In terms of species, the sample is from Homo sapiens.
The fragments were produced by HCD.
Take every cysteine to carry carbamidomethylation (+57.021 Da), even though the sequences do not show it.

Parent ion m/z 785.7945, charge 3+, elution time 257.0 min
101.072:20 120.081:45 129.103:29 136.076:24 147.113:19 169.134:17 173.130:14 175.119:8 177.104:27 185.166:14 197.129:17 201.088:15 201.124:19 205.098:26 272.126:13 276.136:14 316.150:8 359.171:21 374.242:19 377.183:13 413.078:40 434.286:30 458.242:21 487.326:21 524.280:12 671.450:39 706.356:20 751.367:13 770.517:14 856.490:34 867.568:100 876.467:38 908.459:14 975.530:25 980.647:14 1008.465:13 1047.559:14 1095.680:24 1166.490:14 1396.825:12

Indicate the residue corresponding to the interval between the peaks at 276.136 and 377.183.
The gap comes to 101.047. The residue that fits is threonine (T), residue mass 101.048.

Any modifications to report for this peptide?
No modifications to list.

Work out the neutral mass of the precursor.
2354.362 Da, which is the difference m/z − 1.00728 multiplied by 3.

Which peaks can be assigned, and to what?
120.08 -> imm(F) | 129.10 -> y1-18 | 147.11 -> y1 | 169.13 -> internal-PV-28 | 173.13 -> internal-TV-28 | 177.10 -> a2 | 197.13 -> internal-PV | 201.09 -> internal-AE | 201.12 -> internal-TV | 205.10 -> b2 | 272.13 -> internal-AEA | 276.14 -> b3 | 316.15 -> internal-SLD | 359.17 -> b4-18 | 374.24 -> y3 | 377.18 -> b4 | 434.29 -> y8^2 | 458.24 -> b5-18 | 487.33 -> y4 | 671.45 -> y6 | 770.52 -> y7 | 867.57 -> y8 | 980.65 -> y9 | 1095.68 -> y10

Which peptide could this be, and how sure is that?
GFATVLAEAVTSLDLPVAIINLK [0.99]

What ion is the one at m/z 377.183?
m/z: 377.183 | Ion: b4 | Description: the first 4 residues (GFAT), charge 1+